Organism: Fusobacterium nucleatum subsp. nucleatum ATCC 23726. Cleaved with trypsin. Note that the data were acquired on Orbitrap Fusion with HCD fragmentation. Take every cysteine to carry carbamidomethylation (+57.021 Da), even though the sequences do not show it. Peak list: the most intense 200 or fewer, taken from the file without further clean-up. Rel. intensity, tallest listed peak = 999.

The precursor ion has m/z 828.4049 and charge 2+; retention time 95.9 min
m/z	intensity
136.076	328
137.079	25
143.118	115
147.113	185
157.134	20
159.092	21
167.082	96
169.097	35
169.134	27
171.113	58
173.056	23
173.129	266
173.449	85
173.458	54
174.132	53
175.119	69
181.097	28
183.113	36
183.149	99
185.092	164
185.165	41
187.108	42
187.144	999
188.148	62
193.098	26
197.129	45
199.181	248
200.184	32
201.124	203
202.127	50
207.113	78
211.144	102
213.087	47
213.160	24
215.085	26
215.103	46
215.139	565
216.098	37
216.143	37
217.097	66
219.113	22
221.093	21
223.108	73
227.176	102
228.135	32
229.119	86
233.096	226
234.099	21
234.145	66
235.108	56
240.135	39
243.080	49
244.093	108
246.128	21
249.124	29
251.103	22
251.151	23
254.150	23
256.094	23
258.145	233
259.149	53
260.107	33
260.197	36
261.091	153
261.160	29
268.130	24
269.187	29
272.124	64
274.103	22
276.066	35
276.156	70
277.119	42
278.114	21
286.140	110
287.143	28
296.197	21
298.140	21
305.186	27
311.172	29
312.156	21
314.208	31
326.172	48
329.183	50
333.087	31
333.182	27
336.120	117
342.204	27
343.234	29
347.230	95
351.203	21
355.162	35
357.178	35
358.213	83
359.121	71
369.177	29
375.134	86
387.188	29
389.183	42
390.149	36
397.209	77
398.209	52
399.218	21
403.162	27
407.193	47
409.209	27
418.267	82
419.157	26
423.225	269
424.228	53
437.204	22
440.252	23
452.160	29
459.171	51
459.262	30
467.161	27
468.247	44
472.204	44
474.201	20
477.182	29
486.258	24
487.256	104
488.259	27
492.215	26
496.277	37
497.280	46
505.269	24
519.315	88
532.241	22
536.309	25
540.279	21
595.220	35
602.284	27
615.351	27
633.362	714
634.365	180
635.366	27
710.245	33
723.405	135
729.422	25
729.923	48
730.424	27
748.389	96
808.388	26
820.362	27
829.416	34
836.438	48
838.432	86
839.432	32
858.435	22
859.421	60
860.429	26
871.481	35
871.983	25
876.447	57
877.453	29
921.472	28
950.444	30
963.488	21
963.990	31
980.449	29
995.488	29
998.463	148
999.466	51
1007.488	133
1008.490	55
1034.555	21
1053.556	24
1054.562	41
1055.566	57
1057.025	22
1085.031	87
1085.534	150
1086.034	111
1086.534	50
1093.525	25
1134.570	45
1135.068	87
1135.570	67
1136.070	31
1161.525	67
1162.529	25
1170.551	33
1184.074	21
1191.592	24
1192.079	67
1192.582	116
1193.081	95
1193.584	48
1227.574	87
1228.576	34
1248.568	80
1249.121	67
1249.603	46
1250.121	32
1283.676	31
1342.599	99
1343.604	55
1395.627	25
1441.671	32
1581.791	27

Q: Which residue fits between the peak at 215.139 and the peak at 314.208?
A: Gap: 99.069 | Match: valine (V) | Residue mass: 99.068

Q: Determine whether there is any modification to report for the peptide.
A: No.

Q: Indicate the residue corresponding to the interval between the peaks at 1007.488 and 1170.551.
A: With a residue mass of 163.063, tyrosine (Y) matches the gap of 163.063.

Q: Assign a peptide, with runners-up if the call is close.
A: TLVDGYMQDPIFEK (secure)

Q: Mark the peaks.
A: y1 147.113 | y2 276.156 | y3 423.225 | y4 536.309 | y5 633.362 | y6 748.389 | y7 876.447 | y8 1007.488 | y9 1170.551 | y10 1227.574 | y11 1342.599 | y12 1441.671 | b2 215.139 | b3 314.208 | b5 486.258 | y2-H2O 258.145 | y5-H2O 615.351 | y7-H2O 858.435 | y7-NH3 859.421 | b2-H2O 197.129 | b3-H2O 296.197 | b5-H2O 468.247 | a2 187.144 | int(VDG) 272.124 | int(DPI) 326.172 | int(DGY) 336.120 | int(PIF) 358.213 | int(MQD) 375.134 | int(DGYM) 467.161 | int(PIFE) 487.256 | Imm-Y 136.076 | Imm-Y 13C 137.079 | a2 13C 188.148 | b2 13C 216.143 | y2-H2O 13C 259.149 | y3 13C 424.228 | int(PIFE) 13C 488.259 | y5 13C 634.365 | y5 13C2 635.366 | y7-NH3 13C 860.429 | y7 13C 877.453 | y8 13C 1008.490 | y10 13C 1228.576 | y11 13C 1343.604
Probably mixed in: EMFSYCDGFTASLK, 2+, precursor 828.36. Ions: y2 260.197 | b2 261.091 | y3 347.230 | y4 418.267 | y5 519.315 | y7 723.405 | y8 838.432 | y9 998.463 | y10 1161.525 | y12 1395.627